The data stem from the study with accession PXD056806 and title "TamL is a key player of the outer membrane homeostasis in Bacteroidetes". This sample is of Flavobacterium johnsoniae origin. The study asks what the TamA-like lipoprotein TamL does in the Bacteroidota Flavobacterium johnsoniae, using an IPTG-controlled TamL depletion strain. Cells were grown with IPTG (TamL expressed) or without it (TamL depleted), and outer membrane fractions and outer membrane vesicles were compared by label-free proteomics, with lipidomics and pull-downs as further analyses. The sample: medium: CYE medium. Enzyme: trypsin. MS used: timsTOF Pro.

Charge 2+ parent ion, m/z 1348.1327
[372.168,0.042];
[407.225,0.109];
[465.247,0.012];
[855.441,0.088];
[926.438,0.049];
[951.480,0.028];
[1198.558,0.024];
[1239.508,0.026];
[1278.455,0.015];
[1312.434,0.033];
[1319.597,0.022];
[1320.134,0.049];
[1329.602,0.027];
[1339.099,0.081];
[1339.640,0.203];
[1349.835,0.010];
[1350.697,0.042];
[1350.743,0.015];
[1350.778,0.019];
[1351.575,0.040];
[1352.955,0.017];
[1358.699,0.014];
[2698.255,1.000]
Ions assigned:
407.225: y(3) +PYK
951.480: y(9)
1339.640: prec-NH3^2
Leading candidate: EIEMTTQHLINDGFDIGTGTDPYK
How sure: 60%
Alternatives: none in contention
Observed mass: 2694.251 Da